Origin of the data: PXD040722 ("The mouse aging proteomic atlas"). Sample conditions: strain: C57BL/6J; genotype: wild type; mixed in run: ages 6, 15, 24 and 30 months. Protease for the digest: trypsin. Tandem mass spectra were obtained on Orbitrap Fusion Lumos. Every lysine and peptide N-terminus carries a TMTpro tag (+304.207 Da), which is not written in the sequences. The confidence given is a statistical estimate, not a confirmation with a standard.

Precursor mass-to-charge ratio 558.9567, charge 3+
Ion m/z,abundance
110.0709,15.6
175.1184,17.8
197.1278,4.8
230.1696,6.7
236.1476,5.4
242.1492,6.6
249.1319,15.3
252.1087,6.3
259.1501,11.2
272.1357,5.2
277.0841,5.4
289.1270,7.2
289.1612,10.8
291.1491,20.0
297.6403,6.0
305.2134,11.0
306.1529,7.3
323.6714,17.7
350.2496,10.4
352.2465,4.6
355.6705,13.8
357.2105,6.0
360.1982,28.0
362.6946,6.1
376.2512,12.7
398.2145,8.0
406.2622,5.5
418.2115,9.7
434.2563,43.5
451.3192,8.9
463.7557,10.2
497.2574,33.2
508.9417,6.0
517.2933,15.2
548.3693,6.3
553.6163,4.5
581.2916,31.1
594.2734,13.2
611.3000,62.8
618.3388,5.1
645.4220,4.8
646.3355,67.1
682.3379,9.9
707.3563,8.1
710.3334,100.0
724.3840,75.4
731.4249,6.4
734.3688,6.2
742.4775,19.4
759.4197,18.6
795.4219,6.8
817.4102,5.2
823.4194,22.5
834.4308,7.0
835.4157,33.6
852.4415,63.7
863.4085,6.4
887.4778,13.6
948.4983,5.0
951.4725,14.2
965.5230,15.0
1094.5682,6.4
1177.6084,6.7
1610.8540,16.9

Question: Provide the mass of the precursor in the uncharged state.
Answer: A neutral mass of 1673.848 Da follows from (m/z − 1.00728) × 3.

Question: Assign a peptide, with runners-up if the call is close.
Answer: EM(ox)EIQLNHANR 99%

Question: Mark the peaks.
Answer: 175.1184 [y1 +R], 289.1612 [y2 +N], 360.1982 [y3 +A], 497.2574 [y4 +H], 249.1319 [y4++], 611.3000 [y5 +N], 306.1529 [y5++], 724.3840 [y6 +L], 362.6946 [y6++], 852.4415 [y7 +Q], 965.5230 [y8 +I], 1094.5682 [y9 +E], 434.2563 [b1 +E], 581.2916 [b2 +M(ox)], 710.3334 [b3 +E], 823.4194 [b4 +I], 951.4725 [b5 +Q], 272.1357 [y2-NH3], 594.2734 [y5-NH3], 297.6403 [y5-NH3++], 707.3563 [y6-NH3], 835.4157 [y7-NH3], 418.2115 [y7-NH3++], 948.4983 [y8-NH3], 1177.6084 [y10-CH4SO], 517.2933 [b2-CH4SO], 646.3355 [b3-CH4SO], 759.4197 [b4-CH4SO], 887.4778 [b5-CH4SO], 406.2622 [a1], 682.3379 [a3], 795.4219 [a4], 242.1492 [IQ internal], 252.1087 [NH internal], 277.0841 [M(ox)E internal], 110.0709 [imm H], 305.2134 [whole tag]

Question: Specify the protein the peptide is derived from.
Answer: Myosin-4 (Myh4, Q5SX39), residues 1628 to 1638; it is shared, with other genes numbering 1.

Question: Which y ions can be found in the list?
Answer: y1, y2, y3, y4, y5, y6, y7, y8 and y9.

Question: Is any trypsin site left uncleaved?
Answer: No missed cleavages.